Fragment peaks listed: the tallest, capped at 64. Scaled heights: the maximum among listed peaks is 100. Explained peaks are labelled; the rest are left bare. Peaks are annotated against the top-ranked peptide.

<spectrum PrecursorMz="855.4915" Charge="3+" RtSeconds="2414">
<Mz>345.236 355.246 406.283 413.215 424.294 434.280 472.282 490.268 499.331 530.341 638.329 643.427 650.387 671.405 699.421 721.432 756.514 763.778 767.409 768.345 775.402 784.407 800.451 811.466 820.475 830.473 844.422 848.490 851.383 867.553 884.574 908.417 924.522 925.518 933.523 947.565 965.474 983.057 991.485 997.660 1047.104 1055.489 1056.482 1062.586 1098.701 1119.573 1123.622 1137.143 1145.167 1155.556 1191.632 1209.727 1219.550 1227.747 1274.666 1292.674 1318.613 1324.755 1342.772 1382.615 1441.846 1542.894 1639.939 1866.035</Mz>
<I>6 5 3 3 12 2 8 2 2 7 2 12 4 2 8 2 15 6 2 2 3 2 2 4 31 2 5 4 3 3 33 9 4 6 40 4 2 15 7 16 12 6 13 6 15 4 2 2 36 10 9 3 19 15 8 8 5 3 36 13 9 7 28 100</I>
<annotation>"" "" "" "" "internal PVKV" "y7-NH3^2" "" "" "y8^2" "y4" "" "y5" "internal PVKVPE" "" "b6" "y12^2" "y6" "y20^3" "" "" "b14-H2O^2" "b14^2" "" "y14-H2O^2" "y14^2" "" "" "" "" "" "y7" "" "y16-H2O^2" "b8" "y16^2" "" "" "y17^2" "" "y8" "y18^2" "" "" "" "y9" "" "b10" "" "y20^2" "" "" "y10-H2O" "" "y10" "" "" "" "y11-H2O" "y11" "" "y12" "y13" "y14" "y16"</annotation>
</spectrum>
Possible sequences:
- FQPVKVPEPTVDETIQILK(cam)GLR, probability 70%
Neutral mass: 2563.453 Da

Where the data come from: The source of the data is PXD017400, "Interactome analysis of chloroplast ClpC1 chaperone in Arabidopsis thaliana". The sample was sourced from Arabidopsis thaliana. The sample: material: rosette leaf, StrepTactin affinity eluate. The proteins were cleaved with trypsin. The experiment used Q Exactive as its mass spectrometer.